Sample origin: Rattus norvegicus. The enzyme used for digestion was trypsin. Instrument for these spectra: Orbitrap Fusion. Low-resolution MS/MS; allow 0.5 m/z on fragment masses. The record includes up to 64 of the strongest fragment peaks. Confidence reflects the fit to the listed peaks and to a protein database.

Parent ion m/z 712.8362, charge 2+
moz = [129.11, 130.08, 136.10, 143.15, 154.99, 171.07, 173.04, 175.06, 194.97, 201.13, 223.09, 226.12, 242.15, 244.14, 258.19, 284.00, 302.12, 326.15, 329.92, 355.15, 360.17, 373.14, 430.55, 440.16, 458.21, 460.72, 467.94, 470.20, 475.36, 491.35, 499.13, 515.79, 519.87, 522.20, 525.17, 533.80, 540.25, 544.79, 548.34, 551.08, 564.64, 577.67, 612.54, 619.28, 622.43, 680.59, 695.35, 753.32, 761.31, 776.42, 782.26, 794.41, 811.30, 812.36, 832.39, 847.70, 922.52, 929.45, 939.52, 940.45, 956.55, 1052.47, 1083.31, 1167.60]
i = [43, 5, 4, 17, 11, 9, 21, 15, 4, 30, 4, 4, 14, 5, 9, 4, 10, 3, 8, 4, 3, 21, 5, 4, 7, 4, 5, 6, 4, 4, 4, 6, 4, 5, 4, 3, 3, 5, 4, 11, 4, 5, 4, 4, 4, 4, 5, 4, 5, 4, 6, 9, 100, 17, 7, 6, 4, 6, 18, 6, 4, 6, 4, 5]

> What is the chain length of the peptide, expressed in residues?
13 residues long.

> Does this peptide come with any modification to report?
The answer is no.

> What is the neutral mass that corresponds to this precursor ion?
1423.658 Da; that is (m/z − 1.00728) times 2.

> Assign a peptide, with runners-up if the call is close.
AEGDIKPYSSSDR (confidence 99%)

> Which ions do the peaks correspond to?
136.10 → Y immonium
173.04 → a2
175.06 → y1
201.13 → b2
258.19 → b3
355.15 → b4-H2O
360.17 → y3-NH3
373.14 → b4
458.21 → a5
551.08 → y5
794.41 → y7-NH3
811.30 → y7
812.36 → y7 iso1
939.52 → y8
940.45 → y8 iso1
1052.47 → y9
1167.60 → y10

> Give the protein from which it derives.
Alpha-tubulin N-acetyltransferase 1 (Atat1, Q6MG11), residues 228 to 240.

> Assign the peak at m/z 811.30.
The annotation at m/z 811.30 is y7, which stands for the last 7 residues (PYSSSDR), charge 1+.

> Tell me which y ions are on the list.
y1, y5, y7, y8, y9 and y10.

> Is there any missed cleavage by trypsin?
None present.